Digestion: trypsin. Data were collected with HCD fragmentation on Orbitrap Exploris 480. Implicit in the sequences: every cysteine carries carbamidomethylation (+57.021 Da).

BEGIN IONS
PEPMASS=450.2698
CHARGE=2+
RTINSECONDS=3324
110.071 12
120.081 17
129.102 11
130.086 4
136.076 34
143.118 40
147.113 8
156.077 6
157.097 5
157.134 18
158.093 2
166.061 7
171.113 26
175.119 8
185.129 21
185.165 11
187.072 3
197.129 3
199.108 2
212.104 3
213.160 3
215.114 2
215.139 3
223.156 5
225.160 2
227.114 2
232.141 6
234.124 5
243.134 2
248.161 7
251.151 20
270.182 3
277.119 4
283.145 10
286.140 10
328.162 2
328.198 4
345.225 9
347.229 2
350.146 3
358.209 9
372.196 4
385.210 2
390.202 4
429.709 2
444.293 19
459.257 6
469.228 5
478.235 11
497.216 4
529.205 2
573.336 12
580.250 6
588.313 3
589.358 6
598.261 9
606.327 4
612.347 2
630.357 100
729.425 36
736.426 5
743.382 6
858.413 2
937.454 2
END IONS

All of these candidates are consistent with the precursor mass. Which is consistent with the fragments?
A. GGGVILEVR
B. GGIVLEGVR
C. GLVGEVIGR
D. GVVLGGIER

Candidate C, GLVGEVIGR. Totals of matched b and y ions: 1 for A, 2 for B, 9 for C and 2 for D.

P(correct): 0.99
Matched peaks: 175.119 (y1), 232.141 (y2), 345.225 (y3), 444.293 (y4), 573.336 (y5), 630.357 (y6), 729.425 (y7), 171.113 (b2), 270.182 (b3), 158.093 (y1-NH3), 215.114 (y2-NH3), 328.198 (y3-NH3), 612.347 (y6-H2O), 143.118 (a2), 129.102 (int VG-CO), 157.097 (int VG), 185.165 (int LV-CO), 187.072 (int GE), 213.160 (int LV), 286.140 (int VGE), 385.210 (int VGEV)
Likely also present: IALVPDHFTPNK (3+, m/z 451.25): 147.113 (y1), 185.129 (b2), 358.209 (y3), 459.257 (y4), 606.327 (y5), 743.382 (y6), 858.413 (y7)